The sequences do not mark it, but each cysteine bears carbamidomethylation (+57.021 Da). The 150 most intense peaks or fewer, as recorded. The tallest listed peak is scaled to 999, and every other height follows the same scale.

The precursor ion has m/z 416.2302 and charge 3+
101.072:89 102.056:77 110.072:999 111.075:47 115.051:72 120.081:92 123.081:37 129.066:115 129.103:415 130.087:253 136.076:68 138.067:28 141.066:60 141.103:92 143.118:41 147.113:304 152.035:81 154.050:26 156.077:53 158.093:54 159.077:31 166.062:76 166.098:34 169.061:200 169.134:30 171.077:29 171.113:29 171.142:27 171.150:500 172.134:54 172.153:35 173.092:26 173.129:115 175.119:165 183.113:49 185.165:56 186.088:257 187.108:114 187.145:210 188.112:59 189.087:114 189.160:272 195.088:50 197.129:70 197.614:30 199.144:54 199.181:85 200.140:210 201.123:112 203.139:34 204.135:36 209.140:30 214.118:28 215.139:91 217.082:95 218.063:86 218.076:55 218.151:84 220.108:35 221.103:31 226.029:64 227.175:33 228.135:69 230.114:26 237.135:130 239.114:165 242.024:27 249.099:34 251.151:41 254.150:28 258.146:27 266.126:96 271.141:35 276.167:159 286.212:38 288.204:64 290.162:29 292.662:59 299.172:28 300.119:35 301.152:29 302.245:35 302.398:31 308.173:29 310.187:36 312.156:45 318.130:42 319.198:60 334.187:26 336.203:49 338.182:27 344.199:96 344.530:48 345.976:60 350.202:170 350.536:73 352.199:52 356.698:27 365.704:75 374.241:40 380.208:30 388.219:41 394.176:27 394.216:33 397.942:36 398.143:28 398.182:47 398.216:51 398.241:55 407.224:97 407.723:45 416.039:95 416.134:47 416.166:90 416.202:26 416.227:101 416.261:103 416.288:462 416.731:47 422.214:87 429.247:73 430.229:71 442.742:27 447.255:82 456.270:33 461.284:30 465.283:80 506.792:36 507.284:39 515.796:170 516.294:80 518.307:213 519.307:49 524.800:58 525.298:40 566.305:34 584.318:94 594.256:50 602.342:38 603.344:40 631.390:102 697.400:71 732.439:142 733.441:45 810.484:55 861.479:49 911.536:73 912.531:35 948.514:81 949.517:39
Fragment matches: 101.072 imm(Q), 102.056 imm(E), 158.093 a2+, 169.061 b2-NH3+, 175.119 y1+, 186.088 b2+, 276.167 y2+, 299.172 b3+, 518.307 y3+, 519.307 y3+ 13C, 631.390 y4+, 732.439 y5+, 733.441 y5+ 13C, 861.479 y6+, 948.514 y7+, 949.517 y7+ 13C
Assignment: GQISETLK[GG]TR - 90%
Theoretical neutral mass: 1245.6677 Da
Share of listed intensity explained: 14%
Bond coverage: 8 of 9
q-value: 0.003
Protein: Hexokinase-1 (HK1, P19367)
Residues: 770-779
Taxon: Homo sapiens
Observed mass: 1245.669 Da
Probably mixed in: VVHTILHQTAK, charge 3, m/z 416.25; its peaks: 147.113 y1+, 199.144 b2+, 218.151 y2+, 319.198 y3+, 336.203 b3+, 447.255 y4+, 584.318 y5+, 697.400 y6+, 810.484 y7+, 911.536 y8+

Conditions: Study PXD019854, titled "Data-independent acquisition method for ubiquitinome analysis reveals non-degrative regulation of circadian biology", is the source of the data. This sample is of Homo sapiens origin. The sample: strain: U2OS; material: cells; treatment: MG132 (proteasome inhibitor); dose: 10 µM; time: 4 h; medium: DMEM with 10% fetal bovine serum; extract: diGly (K-ε-GG) antibody enrichment; fraction: pool P1. Protease: trypsin. Fragmentation by HCD; spectra measured on Q Exactive.